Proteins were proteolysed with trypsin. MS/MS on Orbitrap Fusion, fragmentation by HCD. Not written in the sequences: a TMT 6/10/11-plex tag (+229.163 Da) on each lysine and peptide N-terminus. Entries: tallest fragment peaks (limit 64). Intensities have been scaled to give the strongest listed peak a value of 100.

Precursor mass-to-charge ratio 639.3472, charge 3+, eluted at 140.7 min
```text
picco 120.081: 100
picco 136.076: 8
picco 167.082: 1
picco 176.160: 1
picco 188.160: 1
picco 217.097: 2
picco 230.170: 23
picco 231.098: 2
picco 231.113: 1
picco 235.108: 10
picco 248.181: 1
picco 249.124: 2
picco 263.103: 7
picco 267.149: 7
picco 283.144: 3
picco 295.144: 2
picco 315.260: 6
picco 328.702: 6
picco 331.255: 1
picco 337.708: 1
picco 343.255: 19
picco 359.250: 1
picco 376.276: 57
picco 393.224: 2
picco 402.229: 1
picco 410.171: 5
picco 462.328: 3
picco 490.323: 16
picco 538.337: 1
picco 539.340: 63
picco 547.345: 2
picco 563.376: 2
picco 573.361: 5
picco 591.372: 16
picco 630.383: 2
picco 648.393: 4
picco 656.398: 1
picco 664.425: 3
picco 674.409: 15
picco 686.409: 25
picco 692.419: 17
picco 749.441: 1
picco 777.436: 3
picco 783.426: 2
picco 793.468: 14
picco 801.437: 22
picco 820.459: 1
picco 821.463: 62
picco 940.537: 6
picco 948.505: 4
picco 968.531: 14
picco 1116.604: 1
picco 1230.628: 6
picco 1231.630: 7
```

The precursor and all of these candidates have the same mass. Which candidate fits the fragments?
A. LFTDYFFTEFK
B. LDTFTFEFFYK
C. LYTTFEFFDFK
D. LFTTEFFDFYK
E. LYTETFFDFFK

The answer is D.

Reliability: 99%
Ion assignments:
m/z 120.081: Imm-F
m/z 539.340: y2
m/z 821.463: b5
m/z 376.276: y1
m/z 686.409: y3
m/z 230.170: intact tag
m/z 801.437: y4
m/z 343.255: b1
m/z 692.419: b4
m/z 490.323: b2
m/z 591.372: b3
m/z 674.409: b4-H2O
m/z 793.468: a5
m/z 968.531: b6
m/z 235.108: internal FD-CO
m/z 136.076: Imm-Y
m/z 1231.630: b8 isotope
m/z 263.103: internal FD
m/z 267.149: internal FF-CO
m/z 315.260: a1
m/z 1230.628: b8
m/z 940.537: a6
m/z 410.171: internal FFD
m/z 573.361: b3-H2O
m/z 948.505: y5
m/z 664.425: a4
m/z 462.328: a2
m/z 295.144: internal FF
m/z 563.376: a3
m/z 783.426: y4-H2O
m/z 249.124: internal FT
m/z 231.098: internal TE
m/z 231.113: internal FT-H2O
m/z 359.250: y1-NH3